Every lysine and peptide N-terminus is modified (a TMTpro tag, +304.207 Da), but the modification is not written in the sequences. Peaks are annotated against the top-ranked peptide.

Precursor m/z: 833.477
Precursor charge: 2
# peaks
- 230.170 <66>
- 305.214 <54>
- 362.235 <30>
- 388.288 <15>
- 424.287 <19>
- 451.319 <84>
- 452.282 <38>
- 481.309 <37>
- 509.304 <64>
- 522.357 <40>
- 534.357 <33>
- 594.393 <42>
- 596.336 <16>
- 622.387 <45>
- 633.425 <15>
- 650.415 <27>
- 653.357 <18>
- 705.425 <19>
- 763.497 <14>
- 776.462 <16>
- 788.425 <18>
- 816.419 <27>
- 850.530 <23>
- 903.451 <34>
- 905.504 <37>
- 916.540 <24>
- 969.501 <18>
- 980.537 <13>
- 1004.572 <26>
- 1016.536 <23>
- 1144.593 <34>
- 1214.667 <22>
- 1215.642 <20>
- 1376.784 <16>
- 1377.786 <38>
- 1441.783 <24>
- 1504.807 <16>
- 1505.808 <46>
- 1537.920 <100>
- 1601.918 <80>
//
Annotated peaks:
- y1, 451.319
- y2, 522.357
- y3, 650.415
- y4, 763.497
- y5, 850.530
- y9, 1214.667
- b1, 452.282
- b2, 509.304
- b3, 596.336
- b4, 653.357
- b5, 816.419
- b6, 903.451
- b7, 1016.536
- b8, 1144.593
- b9, 1215.642
- a1, 424.287
- a2, 481.309
- a5, 788.425
- whole tag, 305.214
Match: FGSGYSLQAK
Reliability: confident
Monoisotopic mass: 1664.9383 Da
Bonds covered: 9 of 9
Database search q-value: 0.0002
Protein: Phospholipid-transporting ATPase ABCA3 (Abca3, Q8R420)
Protein's organism: Mus musculus
Measured neutral mass: 1664.939 Da

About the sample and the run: Species of origin: Mus musculus. Sample details: strain: C57BL/6J; genotype: wild type; mixed in run: ages 6, 15, 24 and 30 months. Digestion enzyme: trypsin. Mass spectrometer used: Orbitrap Fusion Lumos.